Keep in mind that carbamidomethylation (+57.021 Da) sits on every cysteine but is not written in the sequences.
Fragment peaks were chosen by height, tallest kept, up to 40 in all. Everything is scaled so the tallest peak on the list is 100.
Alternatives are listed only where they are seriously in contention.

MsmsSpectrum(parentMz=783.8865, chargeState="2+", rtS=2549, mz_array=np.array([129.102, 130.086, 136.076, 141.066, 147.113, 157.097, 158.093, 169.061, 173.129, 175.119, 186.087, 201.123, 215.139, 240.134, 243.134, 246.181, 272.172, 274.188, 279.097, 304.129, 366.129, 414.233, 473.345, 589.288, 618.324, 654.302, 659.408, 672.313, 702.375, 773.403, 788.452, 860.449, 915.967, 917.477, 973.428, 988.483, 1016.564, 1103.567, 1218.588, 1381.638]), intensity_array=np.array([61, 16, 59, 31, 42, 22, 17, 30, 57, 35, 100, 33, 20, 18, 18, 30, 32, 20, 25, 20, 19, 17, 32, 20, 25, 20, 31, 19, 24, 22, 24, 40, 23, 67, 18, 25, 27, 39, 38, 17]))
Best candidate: ANYDSVEEGEKVVK
Match confidence: 0.99
PTMs: none | Monoisotopic mass: 1565.7573 Da | Precursor error: +0.7 ppm | Bond coverage: 7 of 13 | Protein match: Peroxisomal multifunctional enzyme type 2 (HSD17B4, P51659) | Position in protein: 71-84 | Species: Homo sapiens | Neutral mass: 1565.758 Da | Order not fixed by the main ion series: A1-N2, Y3-S5, V6-E7, G9-E10, K11-V12
Identified fragments: 129.102 -> y(1)-H2O | 130.086 -> y(1)-NH3 | 136.076 -> imm(Y) | 147.113 -> y(1) | 158.093 -> a(2) | 169.061 -> b(2)-NH3 | 186.087 -> b(2) | 246.181 -> y(2) | 366.129 -> internal YDS | 414.233 -> internal GEKV | 473.345 -> y(4) | 659.408 -> y(6) | 788.452 -> y(7) | 1016.564 -> y(9)

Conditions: The analysed material came from Homo sapiens. Sample details: clinical group: histologically normal; time: fetal; material: liver; extract: basic reversed-phase peptide fractionation; method: basic reversed-phase fractionation, LTQ Orbitrap Elite; fraction: 05. Precursor fragmentation: HCD.